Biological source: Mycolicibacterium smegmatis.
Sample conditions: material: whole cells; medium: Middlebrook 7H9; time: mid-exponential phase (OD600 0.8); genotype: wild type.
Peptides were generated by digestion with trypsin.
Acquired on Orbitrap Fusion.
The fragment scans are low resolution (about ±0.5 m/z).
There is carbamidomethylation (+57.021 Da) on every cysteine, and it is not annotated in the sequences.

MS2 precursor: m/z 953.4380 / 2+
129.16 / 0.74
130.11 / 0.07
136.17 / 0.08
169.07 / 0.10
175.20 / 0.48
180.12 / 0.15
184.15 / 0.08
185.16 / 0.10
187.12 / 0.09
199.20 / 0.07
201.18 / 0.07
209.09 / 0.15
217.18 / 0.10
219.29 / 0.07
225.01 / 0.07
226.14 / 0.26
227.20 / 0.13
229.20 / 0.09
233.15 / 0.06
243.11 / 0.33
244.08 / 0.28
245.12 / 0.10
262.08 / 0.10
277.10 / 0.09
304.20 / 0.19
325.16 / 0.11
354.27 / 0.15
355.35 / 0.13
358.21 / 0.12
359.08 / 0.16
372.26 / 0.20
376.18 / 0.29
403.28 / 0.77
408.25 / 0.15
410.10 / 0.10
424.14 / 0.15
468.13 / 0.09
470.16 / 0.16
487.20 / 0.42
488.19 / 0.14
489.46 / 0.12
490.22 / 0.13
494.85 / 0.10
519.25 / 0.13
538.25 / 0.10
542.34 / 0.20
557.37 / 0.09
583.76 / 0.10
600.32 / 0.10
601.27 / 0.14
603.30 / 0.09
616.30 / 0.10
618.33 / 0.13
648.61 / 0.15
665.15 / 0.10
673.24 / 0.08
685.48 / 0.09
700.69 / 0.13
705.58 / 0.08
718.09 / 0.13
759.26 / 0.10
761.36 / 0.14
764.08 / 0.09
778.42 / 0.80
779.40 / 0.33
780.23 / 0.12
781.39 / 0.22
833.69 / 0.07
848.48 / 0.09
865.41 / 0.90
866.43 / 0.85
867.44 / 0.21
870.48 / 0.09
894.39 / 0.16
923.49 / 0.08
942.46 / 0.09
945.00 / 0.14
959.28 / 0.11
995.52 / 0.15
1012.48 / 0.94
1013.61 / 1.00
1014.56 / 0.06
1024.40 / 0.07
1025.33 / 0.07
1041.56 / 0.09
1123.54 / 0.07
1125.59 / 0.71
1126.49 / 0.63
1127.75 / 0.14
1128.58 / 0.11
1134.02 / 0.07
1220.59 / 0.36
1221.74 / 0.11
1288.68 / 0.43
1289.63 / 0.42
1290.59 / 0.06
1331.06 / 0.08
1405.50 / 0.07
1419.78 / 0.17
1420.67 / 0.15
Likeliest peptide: KNEDMYLFSPYDVER, near certain, 99%
Molecular formula: C85H124N20O28S
Mass error: -0.0 ppm
Intensity explained: 49%
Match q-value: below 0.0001
Protein: Ribonucleoside-diphosphate reductase subunit alpha 1 (nrdE1, P0CG99)
Neutral mass: 1904.861 Da
Peak identities: {"imm. Y": 136.17, "y1+": 175.20, "b2-NH3+": 226.14, "b2+": 243.11, "y2+": 304.20, "b3-H2O+": 354.27, "b3+": 372.26, "y3+": 403.28, "b4-NH3+": 470.16, "b4+": 487.20, "b4+ iso1": 488.19, "b5-H2O+": 600.32, "b5-NH3+": 601.27, "b5+": 618.33, "y6-NH3+": 761.36, "y6+": 778.42, "y6+ iso1": 779.40, "b6+": 781.39, "y7+": 865.41, "b7+": 894.39, "y8-NH3+": 995.52, "y8+": 1012.48, "b8-NH3+": 1024.40, "b8+": 1041.56, "y9+": 1125.59, "y9+ iso1": 1126.49, "y10+": 1288.68, "y10+ iso1": 1289.63, "y11+": 1419.78, "y11+ iso1": 1420.67}